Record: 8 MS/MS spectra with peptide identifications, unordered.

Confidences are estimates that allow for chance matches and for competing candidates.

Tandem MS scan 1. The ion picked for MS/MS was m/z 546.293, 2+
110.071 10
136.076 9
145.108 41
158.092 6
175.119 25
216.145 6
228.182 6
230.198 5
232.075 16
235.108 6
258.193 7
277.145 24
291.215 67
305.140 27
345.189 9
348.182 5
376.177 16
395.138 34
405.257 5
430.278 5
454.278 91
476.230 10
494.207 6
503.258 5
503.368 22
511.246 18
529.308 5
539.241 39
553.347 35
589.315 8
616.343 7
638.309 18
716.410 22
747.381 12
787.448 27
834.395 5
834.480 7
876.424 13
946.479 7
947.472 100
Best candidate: [iTRAQ4plex]-AEMTHSK[iTRAQ4plex] (0.95)
Peak annotations: {"291.215": "y1+ +K[iTRAQ4plex]", "616.343": "y4+ +THS", "747.381": "y5+ +M", "876.424": "y6+ +E", "216.145": "b1+ +[iTRAQ4plex]-A", "345.189": "b2+ +E", "476.230": "b3+ +M", "110.071": "imm H", "145.108": "intact tag"}

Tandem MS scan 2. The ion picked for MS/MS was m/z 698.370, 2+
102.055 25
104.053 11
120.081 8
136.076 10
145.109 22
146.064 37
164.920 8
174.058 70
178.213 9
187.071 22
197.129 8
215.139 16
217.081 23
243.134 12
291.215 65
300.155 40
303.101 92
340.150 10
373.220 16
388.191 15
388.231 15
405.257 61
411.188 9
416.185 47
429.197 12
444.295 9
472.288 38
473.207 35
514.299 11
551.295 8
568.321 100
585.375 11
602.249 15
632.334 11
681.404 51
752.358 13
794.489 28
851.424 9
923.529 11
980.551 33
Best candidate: [Acetyl]-MELGELLYNK[iTRAQ4plex] (0.99)
Peak annotations: {"291.215": "y1+ +K[iTRAQ4plex]", "405.257": "y2+ +N", "568.321": "y3+ +Y", "681.404": "y4+ +L", "794.489": "y5+ +L", "923.529": "y6+ +E", "980.551": "y7+ +G", "174.058": "b1+ +[Acetyl]-M", "303.101": "b2+ +E", "416.185": "b3+ +L", "473.207": "b4+ +G", "602.249": "b5+ +E", "388.231": "y2-NH3+", "551.295": "y3-NH3+", "146.064": "a1+", "388.191": "a3+", "187.071": "internal-GE", "215.139": "internal-EL-CO", "243.134": "internal-EL", "300.155": "internal-ELG", "429.197": "internal-ELGE", "102.055": "imm E", "104.053": "imm M", "136.076": "imm Y", "145.109": "intact tag"}

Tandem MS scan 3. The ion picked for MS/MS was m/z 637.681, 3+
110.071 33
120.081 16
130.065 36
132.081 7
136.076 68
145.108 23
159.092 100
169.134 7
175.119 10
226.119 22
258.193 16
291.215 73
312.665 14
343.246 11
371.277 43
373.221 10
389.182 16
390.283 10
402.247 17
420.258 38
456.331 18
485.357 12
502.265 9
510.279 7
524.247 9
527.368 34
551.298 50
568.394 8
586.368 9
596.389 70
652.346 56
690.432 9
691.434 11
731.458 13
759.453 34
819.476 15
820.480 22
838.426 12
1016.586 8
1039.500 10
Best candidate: [iTRAQ4plex]-ILPQYLSNWTMEK[iTRAQ4plex] (0.99)
Peak annotations: {"291.215": "y1+ +K[iTRAQ4plex]", "420.258": "y2+ +E", "551.298": "y3+ +M", "652.346": "y4+ +T", "838.426": "y5+ +W", "1039.500": "y7+ +SN", "258.193": "b1+ +[iTRAQ4plex]-I", "371.277": "b2+ +L", "596.389": "b4+ +PQ", "759.453": "b5+ +Y", "402.247": "y2-H2O+", "568.394": "a4+", "731.458": "a5+", "226.119": "internal-PQ", "389.182": "internal-PQY", "502.265": "internal-LPQY", "136.076": "imm Y", "159.092": "imm W", "145.108": "intact tag"}

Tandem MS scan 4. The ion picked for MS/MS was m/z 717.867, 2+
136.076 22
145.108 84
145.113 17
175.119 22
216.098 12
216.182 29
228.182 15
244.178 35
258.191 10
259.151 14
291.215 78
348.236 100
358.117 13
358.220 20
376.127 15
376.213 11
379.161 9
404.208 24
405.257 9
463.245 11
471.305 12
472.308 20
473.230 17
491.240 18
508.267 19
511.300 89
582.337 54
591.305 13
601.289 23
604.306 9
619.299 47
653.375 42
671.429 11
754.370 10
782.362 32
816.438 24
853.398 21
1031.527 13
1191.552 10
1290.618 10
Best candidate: [iTRAQ4plex]-VC[Carbamidomethyl]SQYAAYGK[iTRAQ4plex] (0.99)
Peak annotations: {"291.215": "y1+ +K[iTRAQ4plex]", "348.236": "y2+ +G", "511.300": "y3+ +Y", "582.337": "y4+ +A", "653.375": "y5+ +A", "816.438": "y6+ +Y", "1031.527": "y8+ +SQ", "1191.552": "y9+ +C[Carbamidomethyl]", "244.178": "b1+ +[iTRAQ4plex]-V", "404.208": "b2+ +C[Carbamidomethyl]", "491.240": "b3+ +S", "619.299": "b4+ +Q", "782.362": "b5+ +Y", "853.398": "b6+ +A", "473.230": "b3-H2O+", "601.289": "b4-H2O+", "216.182": "a1+", "376.213": "a2+", "463.245": "a3+", "591.305": "a4+", "754.370": "a5+", "216.098": "internal-SQ", "358.117": "internal-C[Carbamidomethyl]SQ-H2O", "376.127": "internal-C[Carbamidomethyl]SQ", "379.161": "internal-SQY", "136.076": "imm Y", "145.108": "intact tag"}

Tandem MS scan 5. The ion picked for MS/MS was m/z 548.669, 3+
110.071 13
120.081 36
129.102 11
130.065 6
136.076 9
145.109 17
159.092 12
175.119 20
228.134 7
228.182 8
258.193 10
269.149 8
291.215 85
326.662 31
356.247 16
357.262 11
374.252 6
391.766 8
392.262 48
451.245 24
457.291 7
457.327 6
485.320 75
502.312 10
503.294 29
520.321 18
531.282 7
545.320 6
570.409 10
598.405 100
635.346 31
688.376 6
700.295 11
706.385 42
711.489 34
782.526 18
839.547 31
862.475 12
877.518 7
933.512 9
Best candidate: [iTRAQ4plex]-IVQLLAGVADQTK[iTRAQ4plex] (0.99)
Peak annotations: {"291.215": "y1+ +K[iTRAQ4plex]", "392.262": "y2+ +T", "520.321": "y3+ +Q", "635.346": "y4+ +D", "706.385": "y5+ +A", "862.475": "y7+ +GV", "933.512": "y8+ +A", "258.193": "b1+ +[iTRAQ4plex]-I", "357.262": "b2+ +V", "485.320": "b3+ +Q", "598.405": "b4+ +L", "711.489": "b5+ +L", "782.526": "b6+ +A", "839.547": "b7+ +G", "374.252": "y2-H2O+", "502.312": "y3-H2O+", "503.294": "y3-NH3+", "688.376": "y5-H2O+", "457.327": "a3+", "570.409": "a4+", "228.134": "internal-VQ", "145.109": "intact tag"}

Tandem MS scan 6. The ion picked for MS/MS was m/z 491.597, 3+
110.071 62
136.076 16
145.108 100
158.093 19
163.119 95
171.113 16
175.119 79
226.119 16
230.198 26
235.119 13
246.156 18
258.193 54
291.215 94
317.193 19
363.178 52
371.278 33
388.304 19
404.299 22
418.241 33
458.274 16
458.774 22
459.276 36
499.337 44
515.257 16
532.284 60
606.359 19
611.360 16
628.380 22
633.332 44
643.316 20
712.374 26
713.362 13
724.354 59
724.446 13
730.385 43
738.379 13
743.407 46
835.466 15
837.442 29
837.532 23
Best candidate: [iTRAQ4plex]-ILQEDPTNTAAR (0.99)
Peak annotations: {"175.119": "y1+ +R", "246.156": "y2+ +A", "317.193": "y3+ +A", "418.241": "y4+ +T", "532.284": "y5+ +N", "633.332": "y6+ +T", "730.385": "y7+ +P", "258.193": "b1+ +[iTRAQ4plex]-I", "371.278": "b2+ +L", "499.337": "b3+ +Q", "628.380": "b4+ +E", "743.407": "b5+ +D", "158.093": "y1-NH3+", "515.257": "y5-NH3+", "712.374": "y7-H2O+", "713.362": "y7-NH3+", "230.198": "a1+", "145.108": "intact tag"}

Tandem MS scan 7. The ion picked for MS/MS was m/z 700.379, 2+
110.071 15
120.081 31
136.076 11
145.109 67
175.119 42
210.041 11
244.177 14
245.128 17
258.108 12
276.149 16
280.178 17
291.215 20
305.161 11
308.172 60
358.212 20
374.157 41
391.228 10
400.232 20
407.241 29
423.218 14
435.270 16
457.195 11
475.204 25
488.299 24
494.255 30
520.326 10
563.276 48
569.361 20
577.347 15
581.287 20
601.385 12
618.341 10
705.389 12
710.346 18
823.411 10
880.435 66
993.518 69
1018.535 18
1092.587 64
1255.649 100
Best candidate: [iTRAQ4plex]-YVLGMQELFR (0.99)
Peak annotations: {"175.119": "y1+ +R", "435.270": "y3+ +LF", "823.411": "y6+ +MQE", "880.435": "y7+ +G", "993.518": "y8+ +L", "1092.587": "y9+ +V", "308.172": "b1+ +[iTRAQ4plex]-Y", "407.241": "b2+ +V", "520.326": "b3+ +L", "577.347": "b4+ +G", "305.161": "y2-NH3+", "280.178": "a1+", "258.108": "internal-QE", "120.081": "imm F", "136.076": "imm Y", "145.109": "intact tag"}

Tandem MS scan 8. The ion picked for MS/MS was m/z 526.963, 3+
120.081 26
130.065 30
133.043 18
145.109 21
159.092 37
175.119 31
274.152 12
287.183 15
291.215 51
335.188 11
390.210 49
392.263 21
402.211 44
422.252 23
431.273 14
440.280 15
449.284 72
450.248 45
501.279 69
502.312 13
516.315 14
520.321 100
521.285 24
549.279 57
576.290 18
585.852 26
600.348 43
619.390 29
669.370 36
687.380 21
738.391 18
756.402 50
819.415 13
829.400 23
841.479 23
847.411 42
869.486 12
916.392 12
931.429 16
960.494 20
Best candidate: [iTRAQ4plex]-LGGEVSC[Carbamidomethyl]LVAGTK[iTRAQ4plex] (0.99)
Peak annotations: {"291.215": "y1+ +K[iTRAQ4plex]", "392.263": "y2+ +T", "449.284": "y3+ +G", "520.321": "y4+ +A", "619.390": "y5+ +V", "501.279": "b4+", "600.348": "b5+ +V", "687.380": "b6+ +S", "847.411": "b7+ +C[Carbamidomethyl]", "960.494": "b8+ +L", "431.273": "y3-H2O+", "502.312": "y4-H2O+", "669.370": "b6-H2O+", "829.400": "b7-H2O+", "819.415": "a7+", "521.285": "parent-NH3+++", "133.043": "imm C(cam)", "145.109": "intact tag"}

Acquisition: Organism(s): Mus musculus. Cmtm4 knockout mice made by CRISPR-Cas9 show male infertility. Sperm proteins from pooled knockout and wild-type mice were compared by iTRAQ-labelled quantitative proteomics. Sample conditions: material: sperm; itraq mix: Cmtm4 knockout and wild type. The proteins were cleaved with trypsin. Instrument used: Q Exactive.